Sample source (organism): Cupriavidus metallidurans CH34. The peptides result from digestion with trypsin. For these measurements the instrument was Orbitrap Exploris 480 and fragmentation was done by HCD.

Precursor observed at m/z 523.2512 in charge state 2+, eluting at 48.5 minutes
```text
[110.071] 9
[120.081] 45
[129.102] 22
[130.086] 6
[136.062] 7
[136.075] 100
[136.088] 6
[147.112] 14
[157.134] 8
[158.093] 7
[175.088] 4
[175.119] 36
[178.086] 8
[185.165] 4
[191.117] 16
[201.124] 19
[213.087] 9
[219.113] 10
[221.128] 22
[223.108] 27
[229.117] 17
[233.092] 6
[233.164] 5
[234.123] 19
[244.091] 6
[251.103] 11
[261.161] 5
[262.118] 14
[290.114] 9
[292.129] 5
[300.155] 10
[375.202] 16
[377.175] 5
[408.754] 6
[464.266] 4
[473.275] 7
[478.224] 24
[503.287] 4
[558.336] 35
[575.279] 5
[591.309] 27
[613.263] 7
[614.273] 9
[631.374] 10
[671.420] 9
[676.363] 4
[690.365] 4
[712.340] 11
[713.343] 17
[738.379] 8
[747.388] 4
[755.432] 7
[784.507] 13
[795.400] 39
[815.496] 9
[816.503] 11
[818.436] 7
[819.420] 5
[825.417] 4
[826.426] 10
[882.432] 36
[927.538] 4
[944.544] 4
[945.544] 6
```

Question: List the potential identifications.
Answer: YSGFLTSDR
P(correct): 0.99

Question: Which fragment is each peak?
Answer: immonium Y (136.075) | immonium F (120.081) | y7 (795.400) | y1 (175.119) | y8 (882.432) | y5 (591.309) | a2 (223.108) | y4 (478.224) | b2 (251.103) | b3-H2O (290.114) | y6 (738.379) | y1-NH3 (158.093) | b2-H2O (233.092) | internal SGF (292.129) | internal FL-CO (233.164) | y3 (377.175) | internal FL (261.161)